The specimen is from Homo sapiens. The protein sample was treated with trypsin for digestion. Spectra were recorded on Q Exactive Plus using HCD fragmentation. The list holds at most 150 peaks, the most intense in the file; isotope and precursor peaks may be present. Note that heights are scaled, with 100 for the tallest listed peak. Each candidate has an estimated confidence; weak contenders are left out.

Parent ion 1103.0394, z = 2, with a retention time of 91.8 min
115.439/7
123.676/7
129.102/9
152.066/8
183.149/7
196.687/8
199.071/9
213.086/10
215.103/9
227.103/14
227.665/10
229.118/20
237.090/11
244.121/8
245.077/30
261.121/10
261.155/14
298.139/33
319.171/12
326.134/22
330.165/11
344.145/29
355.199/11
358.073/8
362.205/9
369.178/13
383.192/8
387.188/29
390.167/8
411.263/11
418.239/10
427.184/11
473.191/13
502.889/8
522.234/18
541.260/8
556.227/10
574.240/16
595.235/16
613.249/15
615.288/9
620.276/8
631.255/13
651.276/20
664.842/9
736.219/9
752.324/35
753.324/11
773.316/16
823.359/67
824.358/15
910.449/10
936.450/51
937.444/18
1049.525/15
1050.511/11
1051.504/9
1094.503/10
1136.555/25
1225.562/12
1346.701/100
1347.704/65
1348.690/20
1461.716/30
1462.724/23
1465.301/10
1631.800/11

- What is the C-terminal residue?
  Lysine [K].

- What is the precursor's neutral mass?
  Subtract 1.00728 from the m/z and multiply the result by 2: 2204.064 Da.

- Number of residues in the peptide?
  Peptide length = 21 residues.

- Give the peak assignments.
  y1-H2O+	129.102
int DP	213.086
int DV	215.103
int VE	229.118
b2+	245.077
y3+	261.155
b3-H2O+	326.134
int VET	330.165
b3+	344.145
y4+	362.205
int GLDP	383.192
int VETG	387.188
int PLSL	411.263
b4+	473.191
y5+	522.234
b5-H2O+	556.227
b5+	574.240
b6-H2O+	613.249
b6+	631.255
y6+	651.276
y13-H2O++	664.842
y7+	752.324
y7+ iso1	753.324
y8+	823.359
y8+ iso1	824.358
y9+	936.450
y9+ iso1	937.444
y10+	1049.525
p-NH3++	1094.503
y11+	1136.555
y13+	1346.701
y13+ iso1	1347.704
y14+	1461.716
y14+ iso1	1462.724
y16+	1631.800

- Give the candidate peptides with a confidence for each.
  EDVETGLDPLSLLATEC[Carbamidomethyl]TGGK [0.99]

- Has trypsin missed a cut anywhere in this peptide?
  There are none.

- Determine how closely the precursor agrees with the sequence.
  From the calculated m/z, 1103.0332, an error of +5.6 ppm follows.

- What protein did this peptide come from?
  DENN domain-containing protein 4C (DENND4C, Q5VZ89), residues 1195 to 1215.

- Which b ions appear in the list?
  b2, b3, b4, b5 and b6.